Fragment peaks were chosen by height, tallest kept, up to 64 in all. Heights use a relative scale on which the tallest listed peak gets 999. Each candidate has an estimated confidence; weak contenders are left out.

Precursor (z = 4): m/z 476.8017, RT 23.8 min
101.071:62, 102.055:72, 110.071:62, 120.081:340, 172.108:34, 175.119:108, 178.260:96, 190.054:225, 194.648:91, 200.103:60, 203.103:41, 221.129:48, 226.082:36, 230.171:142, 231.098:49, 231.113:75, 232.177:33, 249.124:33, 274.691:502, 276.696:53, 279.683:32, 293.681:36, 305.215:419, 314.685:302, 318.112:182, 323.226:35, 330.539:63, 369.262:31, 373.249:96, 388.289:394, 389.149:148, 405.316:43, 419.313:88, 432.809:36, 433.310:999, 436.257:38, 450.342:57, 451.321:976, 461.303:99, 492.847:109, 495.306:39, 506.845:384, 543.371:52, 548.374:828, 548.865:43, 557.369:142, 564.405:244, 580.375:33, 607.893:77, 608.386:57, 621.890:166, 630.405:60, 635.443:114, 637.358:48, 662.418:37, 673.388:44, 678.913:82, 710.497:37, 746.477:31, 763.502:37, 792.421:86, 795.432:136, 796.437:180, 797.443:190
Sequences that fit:
1. [TMTpro]-KK[TMTpro]FTENPK[TMTpro], 75%
2. K[TMTpro]K[TMTpro]FTENPK[TMTpro], 5%
The site of the modification is ambiguous.
Protein's organism: Mus musculus
Precursor neutral mass: 1903.178 Da
What each peak is under the best match:
101.071:62 = none, 102.055:72 = imm E, 110.071:62 = none, 120.081:340 = imm F, 172.108:34 = none, 175.119:108 = none, 178.260:96 = none, 190.054:225 = none, 194.648:91 = none, 200.103:60 = none, 203.103:41 = int. TE-CO, 221.129:48 = int. FT-CO, 226.082:36 = none, 230.171:142 = none, 231.098:49 = int. TE, 231.113:75 = int. FT-H2O, 232.177:33 = none, 249.124:33 = int. FT, 274.691:502 = y2++, 276.696:53 = none, 279.683:32 = none, 293.681:36 = none, 305.215:419 = cleaved tag, 314.685:302 = none, 318.112:182 = none, 323.226:35 = none, 330.539:63 = none, 369.262:31 = none, 373.249:96 = none, 388.289:394 = none, 389.149:148 = none, 405.316:43 = a1, 419.313:88 = none, 432.809:36 = none, 433.310:999 = b1, 436.257:38 = none, 450.342:57 = none, 451.321:976 = y1, 461.303:99 = none, 492.847:109 = none, 495.306:39 = none, 506.845:384 = b3++, 543.371:52 = none, 548.374:828 = y2, 548.865:43 = none, 557.369:142 = b4++, 564.405:244 = none, 580.375:33 = none, 607.893:77 = none, 608.386:57 = none, 621.890:166 = b5++, 630.405:60 = none, 635.443:114 = none, 637.358:48 = none, 662.418:37 = y3, 673.388:44 = none, 678.913:82 = b6++, 710.497:37 = none, 746.477:31 = none, 763.502:37 = none, 792.421:86 = none, 795.432:136 = none, 796.437:180 = none, 797.443:190 = none

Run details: The sample was taken from Mus musculus. The sample: material: heart. Proteolysis: trypsin. Fragmentation was carried out by HCD, with Orbitrap Fusion Lumos as the instrument.